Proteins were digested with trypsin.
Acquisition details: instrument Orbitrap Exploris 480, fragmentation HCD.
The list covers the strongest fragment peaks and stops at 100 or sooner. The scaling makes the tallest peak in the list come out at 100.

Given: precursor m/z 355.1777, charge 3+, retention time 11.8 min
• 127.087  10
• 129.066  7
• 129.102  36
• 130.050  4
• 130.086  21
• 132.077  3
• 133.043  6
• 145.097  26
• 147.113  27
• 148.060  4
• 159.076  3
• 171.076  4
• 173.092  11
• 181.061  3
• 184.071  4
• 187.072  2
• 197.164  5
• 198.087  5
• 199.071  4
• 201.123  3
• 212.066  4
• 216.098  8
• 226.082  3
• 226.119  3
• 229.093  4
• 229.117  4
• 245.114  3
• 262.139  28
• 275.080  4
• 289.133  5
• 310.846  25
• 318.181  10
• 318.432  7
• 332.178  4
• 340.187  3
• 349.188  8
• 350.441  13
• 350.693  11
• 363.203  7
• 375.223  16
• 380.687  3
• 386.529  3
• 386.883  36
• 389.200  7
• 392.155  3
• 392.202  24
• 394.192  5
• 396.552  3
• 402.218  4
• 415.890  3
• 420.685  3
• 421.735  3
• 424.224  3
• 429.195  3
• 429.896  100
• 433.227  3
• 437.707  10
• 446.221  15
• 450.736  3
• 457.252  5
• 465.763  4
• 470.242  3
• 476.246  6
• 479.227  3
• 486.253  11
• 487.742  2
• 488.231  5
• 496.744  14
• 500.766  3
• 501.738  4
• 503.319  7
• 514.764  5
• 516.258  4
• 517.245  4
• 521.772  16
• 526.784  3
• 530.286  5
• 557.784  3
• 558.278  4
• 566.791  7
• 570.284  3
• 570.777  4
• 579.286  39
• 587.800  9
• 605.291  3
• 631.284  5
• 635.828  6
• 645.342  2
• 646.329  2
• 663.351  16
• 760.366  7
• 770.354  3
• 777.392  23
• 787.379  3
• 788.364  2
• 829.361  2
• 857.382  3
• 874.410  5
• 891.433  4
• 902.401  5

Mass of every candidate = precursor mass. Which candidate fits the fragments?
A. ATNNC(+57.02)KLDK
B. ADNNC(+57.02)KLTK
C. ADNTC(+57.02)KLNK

ATNNC(+57.02)KLDK, labeled A.

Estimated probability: 99%
Peak assignments: 129.102 is y1-18, 262.139 is y2, 147.113 is y1, 145.097 is a2, 777.392 is y6, 130.086 is y1-17, 663.351 is y5, 375.223 is y3, 446.221 is y7(2+), 496.744 is y8(2+), 173.092 is b2, 437.707 is y7-17(2+), 503.319 is y4, 760.366 is y6-17, 389.200 is y6(2+), 133.043 is Imm-C(cam), 488.231 is y8-17(2+), 874.410 is y7-17, 402.218 is int(C(+57.02)KL), 517.245 is int(C(+57.02)KLD), 891.433 is y7, 516.258 is int(NC(+57.02)KL), 332.178 is y5(2+), 245.114 is y2-17, 380.687 is y6-17(2+), 645.342 is y5-18, 487.742 is y8-18(2+)